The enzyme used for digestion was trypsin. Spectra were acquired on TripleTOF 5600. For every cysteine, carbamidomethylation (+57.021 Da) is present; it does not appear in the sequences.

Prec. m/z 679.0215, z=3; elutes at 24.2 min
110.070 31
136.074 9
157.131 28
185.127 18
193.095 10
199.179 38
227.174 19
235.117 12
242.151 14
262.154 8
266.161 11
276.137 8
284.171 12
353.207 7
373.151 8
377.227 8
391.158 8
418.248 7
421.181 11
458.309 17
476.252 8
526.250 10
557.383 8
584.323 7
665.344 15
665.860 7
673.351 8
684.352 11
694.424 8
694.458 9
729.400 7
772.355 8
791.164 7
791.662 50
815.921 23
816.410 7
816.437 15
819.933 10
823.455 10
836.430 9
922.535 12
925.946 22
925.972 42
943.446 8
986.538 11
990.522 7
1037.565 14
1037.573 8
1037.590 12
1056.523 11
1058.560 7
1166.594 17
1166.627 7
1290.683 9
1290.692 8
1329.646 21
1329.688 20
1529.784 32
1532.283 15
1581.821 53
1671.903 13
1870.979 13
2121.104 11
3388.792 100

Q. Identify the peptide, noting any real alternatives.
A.
1. AIGYTSIYEDVEHVALVR (prob. 0.99)

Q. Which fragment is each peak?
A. y4 (458.309); y5 (557.383); y6 (694.424); y8 (922.535); y9 (1037.573); y10 (1166.627); y11 (1329.688); y11(2+) (665.344); y13 (1529.784); y14(2+) (815.921); y16(2+) (925.972); b2 (185.127); b3 (242.151); a2 (157.131); p-17(3+) (673.351); H immonium (110.070); Y immonium (136.074)